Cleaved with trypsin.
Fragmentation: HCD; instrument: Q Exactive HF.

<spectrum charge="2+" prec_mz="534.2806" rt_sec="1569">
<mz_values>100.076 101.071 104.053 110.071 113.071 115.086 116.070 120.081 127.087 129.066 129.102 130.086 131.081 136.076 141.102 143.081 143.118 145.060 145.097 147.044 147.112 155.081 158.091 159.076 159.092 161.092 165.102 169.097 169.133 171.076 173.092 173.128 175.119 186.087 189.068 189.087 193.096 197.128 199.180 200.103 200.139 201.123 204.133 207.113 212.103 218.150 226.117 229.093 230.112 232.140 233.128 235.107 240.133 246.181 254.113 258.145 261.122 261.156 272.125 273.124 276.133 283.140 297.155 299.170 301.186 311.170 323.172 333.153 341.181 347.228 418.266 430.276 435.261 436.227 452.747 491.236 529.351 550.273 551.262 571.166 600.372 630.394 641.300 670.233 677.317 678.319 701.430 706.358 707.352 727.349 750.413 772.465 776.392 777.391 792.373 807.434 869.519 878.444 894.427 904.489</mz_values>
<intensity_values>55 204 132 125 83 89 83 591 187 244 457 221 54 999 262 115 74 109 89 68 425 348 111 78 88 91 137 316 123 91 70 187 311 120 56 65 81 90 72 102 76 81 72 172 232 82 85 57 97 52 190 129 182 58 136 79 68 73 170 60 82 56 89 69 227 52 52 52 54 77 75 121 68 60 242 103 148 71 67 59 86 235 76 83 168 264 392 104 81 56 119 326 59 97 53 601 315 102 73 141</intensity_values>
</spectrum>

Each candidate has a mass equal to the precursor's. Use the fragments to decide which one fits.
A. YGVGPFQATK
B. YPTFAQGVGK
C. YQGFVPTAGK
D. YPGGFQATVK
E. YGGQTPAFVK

Choice D (YPGGFQATVK). How many b and y ions does each candidate match? 3 for A, 6 for B, 4 for C, 9 for D and 4 for E.

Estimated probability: 0.99
Marked peaks: y1 at 147.112, y2 at 246.181, y3 at 347.228, y4 at 418.266, y7 at 750.413, y8 at 807.434, y9 at 904.489, y9^2 at 452.747, b2 at 261.122, y1-18 at 129.102, y1-17 at 130.086, a2 at 233.128, internal PGG at 212.103, internal GFQ at 333.153, imm Q at 101.071, imm F at 120.081, imm Y at 136.076